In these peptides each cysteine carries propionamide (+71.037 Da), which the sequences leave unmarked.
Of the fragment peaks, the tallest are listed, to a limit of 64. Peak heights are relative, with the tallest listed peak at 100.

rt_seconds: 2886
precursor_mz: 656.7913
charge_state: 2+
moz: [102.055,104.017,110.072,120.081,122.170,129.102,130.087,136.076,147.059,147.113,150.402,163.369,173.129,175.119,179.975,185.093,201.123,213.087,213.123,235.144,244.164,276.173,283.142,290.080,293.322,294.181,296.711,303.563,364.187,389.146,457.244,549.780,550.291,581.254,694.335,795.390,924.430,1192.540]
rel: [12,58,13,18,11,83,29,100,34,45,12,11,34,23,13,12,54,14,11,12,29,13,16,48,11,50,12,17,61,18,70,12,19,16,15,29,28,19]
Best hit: CDVETLEW[Dioxidation]SK
Confidence: 0.85
Competing matches: another sequence or form, 0.15
Modified residues: dioxidation on W8; Formula: C55H85N13O22S; Calculated monoisotopic mass: 1311.5653 Da; Source protein: Acyl-CoA synthetase short-chain family member 3, mitochondrial (ACSS3, A7MB45); Neutral mass: 1311.568 Da; Residues whose order the peaks leave open: C1-D2, E7-S9
Annotated peaks:
129.102 y1-H2O
290.080 b2
147.113 y1
147.059 a1
130.087 y1-NH3
795.390 y6
924.430 y7
389.146 b3
581.254 y4
694.335 y5
102.055 imm E

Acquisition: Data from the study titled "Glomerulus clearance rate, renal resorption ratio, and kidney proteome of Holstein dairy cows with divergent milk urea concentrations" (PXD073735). The sample was taken from Bos taurus. Experimental condition: strain: German Holstein; material: kidney cortex and medulla; medium: total mixed ration, 15% crude protein. Proteolysis was carried out with trypsin. Spectrometer: Q Exactive HF.